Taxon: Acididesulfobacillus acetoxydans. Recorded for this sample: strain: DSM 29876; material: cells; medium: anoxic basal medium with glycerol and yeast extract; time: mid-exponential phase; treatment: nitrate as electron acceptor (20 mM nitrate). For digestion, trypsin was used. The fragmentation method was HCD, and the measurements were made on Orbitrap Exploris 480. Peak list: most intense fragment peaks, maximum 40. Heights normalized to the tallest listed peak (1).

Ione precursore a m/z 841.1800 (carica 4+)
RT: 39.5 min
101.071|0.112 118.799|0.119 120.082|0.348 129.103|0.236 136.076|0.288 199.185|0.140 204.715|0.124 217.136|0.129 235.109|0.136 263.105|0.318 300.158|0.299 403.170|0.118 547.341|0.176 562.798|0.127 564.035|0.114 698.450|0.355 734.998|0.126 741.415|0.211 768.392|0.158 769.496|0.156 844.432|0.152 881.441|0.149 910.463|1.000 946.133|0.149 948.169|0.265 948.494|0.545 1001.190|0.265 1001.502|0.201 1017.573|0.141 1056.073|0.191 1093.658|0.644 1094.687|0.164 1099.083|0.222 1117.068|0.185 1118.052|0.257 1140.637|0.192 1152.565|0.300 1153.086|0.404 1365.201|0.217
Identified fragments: Q immonium 101.071, F immonium 120.082, a2+ 235.109, b2+ 263.105, y21+++ 844.432, y23+++ 910.463, y24+++ 948.169, b25+++ 948.494, y18++ 1117.068, y19++ 1152.565, y23++ 1365.201
Shortlist:
1) FDVSALPTQVAGEVKDFQPENWLDRKESR (toss-up)
Precursor neutral mass: 3360.691 Da